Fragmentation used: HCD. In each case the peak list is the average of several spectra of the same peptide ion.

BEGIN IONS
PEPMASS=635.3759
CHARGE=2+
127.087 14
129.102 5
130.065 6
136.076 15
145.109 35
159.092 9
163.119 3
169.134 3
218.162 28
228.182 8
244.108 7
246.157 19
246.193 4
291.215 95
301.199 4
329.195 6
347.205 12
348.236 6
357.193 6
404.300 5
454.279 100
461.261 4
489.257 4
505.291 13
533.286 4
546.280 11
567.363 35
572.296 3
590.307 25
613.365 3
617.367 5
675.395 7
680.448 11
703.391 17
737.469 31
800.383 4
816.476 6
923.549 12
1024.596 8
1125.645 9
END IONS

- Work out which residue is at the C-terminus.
  The residue is lysine (K).

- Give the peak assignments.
  136.076	Imm-Y
145.109	tag ion
159.092	Imm-W
218.162	a1
244.108	WG internal
246.157	b1
291.215	y1
329.195	b2-H2O
347.205	b2
357.193	WGL internal
454.279	y2
505.291	a3
533.286	b3
567.363	y3
572.296	b4-H2O
590.307	b4
675.395	a5
680.448	y4
703.391	b5
737.469	y5
816.476	b6
923.549	y6
1024.596	y7

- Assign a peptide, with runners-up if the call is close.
  (itraq4)-TTWGLIYK(itraq4) (99%)

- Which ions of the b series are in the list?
  b1, b2, b3, b4, b5 and b6.

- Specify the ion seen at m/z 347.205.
  The ion b2 gives the peak at m/z 347.205; it corresponds to the first 2 residues (TT), charge 1+.

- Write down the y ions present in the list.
  y1, y2, y3, y4, y5, y6 and y7.